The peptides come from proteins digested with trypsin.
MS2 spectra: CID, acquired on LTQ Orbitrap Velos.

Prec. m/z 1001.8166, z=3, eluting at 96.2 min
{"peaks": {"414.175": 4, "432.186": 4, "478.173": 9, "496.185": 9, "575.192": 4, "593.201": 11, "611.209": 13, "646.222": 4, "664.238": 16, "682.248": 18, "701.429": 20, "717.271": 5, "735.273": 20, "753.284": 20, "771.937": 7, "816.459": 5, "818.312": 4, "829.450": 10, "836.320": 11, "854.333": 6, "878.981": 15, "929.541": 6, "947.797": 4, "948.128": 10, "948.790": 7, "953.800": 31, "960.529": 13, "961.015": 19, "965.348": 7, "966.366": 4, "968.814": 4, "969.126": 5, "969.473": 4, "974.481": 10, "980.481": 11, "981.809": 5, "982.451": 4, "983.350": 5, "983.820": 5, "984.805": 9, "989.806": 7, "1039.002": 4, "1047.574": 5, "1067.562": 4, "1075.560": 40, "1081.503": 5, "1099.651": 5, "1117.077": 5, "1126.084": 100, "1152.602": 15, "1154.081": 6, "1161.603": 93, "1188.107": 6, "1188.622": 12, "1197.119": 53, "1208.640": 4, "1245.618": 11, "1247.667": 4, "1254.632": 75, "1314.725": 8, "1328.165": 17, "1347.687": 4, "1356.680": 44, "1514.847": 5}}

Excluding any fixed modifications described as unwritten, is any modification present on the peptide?
Affirmative: oxidation on M3.

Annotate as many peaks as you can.
1126.084 is y20²⁺, 1161.603 is y21²⁺, 1254.632 is y23²⁺, 1197.119 is y22²⁺, 1356.680 is y25²⁺, 1075.560 is y19²⁺, 953.800 is y26³⁺, 735.273 is b8-H2O, 701.429 is y6, 753.284 is b8, 682.248 is b7, 1328.165 is y24²⁺, 664.238 is b7-H2O, 878.981 is y16²⁺, 1152.602 is y21-H2O²⁺, 611.209 is b6, 593.201 is b6-H2O, 980.481 is p-CH4SO³⁺, 836.320 is b9-H2O, 1245.618 is y23-H2O²⁺, 829.450 is y15²⁺, 478.173 is b5-H2O, 496.185 is b5, 771.937 is y14²⁺, 1188.107 is y22-H2O²⁺, 854.333 is b9, 929.541 is y8, 1099.651 is y10, 1117.077 is y20-H2O²⁺, 816.459 is y7, 432.186 is b5-CH4SO, 1347.687 is y25-H2O²⁺

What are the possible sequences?
1. GSM[Oxidation]GFDAATETYVDMIQAGIIDPTKVTR (0.99)